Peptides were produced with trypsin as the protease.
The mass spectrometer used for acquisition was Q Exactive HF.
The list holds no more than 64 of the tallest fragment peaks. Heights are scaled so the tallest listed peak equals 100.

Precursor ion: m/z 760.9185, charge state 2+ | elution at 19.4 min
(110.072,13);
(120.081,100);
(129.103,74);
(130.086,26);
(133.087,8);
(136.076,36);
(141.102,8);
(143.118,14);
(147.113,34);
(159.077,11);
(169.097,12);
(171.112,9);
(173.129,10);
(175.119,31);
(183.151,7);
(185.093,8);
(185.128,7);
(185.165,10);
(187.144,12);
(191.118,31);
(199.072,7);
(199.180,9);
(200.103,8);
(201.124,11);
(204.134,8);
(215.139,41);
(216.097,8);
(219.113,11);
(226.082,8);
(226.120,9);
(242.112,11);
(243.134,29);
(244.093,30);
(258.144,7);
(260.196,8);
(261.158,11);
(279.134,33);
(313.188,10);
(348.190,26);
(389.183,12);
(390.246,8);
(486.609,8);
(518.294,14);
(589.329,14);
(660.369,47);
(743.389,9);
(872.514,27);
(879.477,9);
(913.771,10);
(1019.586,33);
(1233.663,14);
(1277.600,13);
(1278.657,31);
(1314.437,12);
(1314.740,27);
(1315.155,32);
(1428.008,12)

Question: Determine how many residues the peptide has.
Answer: 16 residues.

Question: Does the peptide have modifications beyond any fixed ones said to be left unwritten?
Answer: No, there is none to report.

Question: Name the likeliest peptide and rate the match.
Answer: IETGTFLVAAAVSGGK (99%)

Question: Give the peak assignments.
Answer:
mz,ion
120.081,imm. F
129.103,y1-H2O
130.086,y1-NH3
147.113,y1
204.134,y2
215.139,a2
243.134,b2
258.144,int(AVS)
261.158,y3
313.188,int(VAAA)
348.190,y4
518.294,y6
589.329,y7
660.369,y8
872.514,y10
1019.586,y11

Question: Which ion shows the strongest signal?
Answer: You are looking at imm. F at m/z 120.081, which corresponds to the immonium ion of phenylalanine.

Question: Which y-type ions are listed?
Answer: y1, y2, y3, y4, y6, y7, y8, y10 and y11.

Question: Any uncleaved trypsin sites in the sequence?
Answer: No.